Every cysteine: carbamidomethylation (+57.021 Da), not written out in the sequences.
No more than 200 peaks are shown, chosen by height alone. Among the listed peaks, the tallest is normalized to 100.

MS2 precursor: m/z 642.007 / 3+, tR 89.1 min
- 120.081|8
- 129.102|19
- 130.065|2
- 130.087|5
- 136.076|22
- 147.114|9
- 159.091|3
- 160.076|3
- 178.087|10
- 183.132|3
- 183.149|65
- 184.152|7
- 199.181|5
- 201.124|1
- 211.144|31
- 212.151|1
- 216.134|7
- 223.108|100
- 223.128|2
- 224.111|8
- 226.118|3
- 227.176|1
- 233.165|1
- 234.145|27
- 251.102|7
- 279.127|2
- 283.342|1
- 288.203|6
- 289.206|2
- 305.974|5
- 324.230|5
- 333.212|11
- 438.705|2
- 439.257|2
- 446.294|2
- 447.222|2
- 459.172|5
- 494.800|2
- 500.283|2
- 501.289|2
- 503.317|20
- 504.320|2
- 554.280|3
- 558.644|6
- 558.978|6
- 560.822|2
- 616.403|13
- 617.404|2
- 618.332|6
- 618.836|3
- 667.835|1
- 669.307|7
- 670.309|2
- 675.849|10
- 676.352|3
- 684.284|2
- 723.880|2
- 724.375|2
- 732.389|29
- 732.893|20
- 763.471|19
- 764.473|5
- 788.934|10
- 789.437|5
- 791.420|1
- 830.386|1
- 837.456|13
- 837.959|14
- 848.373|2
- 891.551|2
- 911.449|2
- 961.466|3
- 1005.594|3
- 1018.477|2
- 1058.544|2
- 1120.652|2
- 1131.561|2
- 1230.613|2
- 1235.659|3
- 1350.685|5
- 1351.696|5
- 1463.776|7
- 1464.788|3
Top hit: SYPILDDDNKFLGLVSK (high, 99%)
PTMs: none | Monoisotopic mass: 1922.9989 Da | Bonds covered: 15 of 16 | Species: Clostridioides difficile | Measured neutral mass: 1922.999 Da | Stretches of unproven order: S1-Y2
Annotation:
- imm. F, 120.08
- y(1)-H2O, 129.10
- y(1)-NH3, 130.09
- imm. Y, 136.08
- y(1), 147.11
- int(PI-CO), 183.15
- int(PI-CO) isotope, 184.15
- int(IL-CO), 199.18
- int(PI), 211.14
- y(2)-H2O, 216.13
- a(2), 223.11
- a(2) isotope, 224.11
- int(IL), 227.18
- y(2), 234.15
- b(2), 251.10
- int(PIL), 324.23
- y(3), 333.21
- int(PILD), 439.26
- y(4), 446.29
- int(LDDD), 459.17
- y(9)-NH3++, 494.80
- y(5), 503.32
- y(5) isotope, 504.32
- int(PILDD), 554.28
- y(15)+++, 558.64
- y(15)+++ isotope, 558.98
- y(10)++, 560.82
- y(6), 616.40
- y(6) isotope, 617.40
- y(11)++, 618.33
- y(11)++ isotope, 618.84
- int(PILDDD), 669.31
- int(PILDDD) isotope, 670.31
- y(12)++, 675.85
- y(12)++ isotope, 676.35
- y(13)-NH3++, 723.88
- y(13)++, 732.39
- y(13)++ isotope, 732.89
- y(7), 763.47
- y(7) isotope, 764.47
- y(14)++, 788.93
- y(14)++ isotope, 789.44
- y(15)++, 837.46
- y(15)++ isotope, 837.96
- y(8), 891.55
- y(9), 1005.59
- y(11), 1235.66
- y(12), 1350.69
- y(12) isotope, 1351.70
- y(13), 1463.78
- y(13) isotope, 1464.79

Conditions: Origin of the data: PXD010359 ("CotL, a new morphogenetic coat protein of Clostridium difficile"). The sample was sourced from Clostridioides difficile 630. The sample: strain: 630; material: spores; extract: total spore proteins, urea 8 M. Cleavage enzyme: trypsin. Instrument used: Q Exactive HF. Fragmentation used: HCD.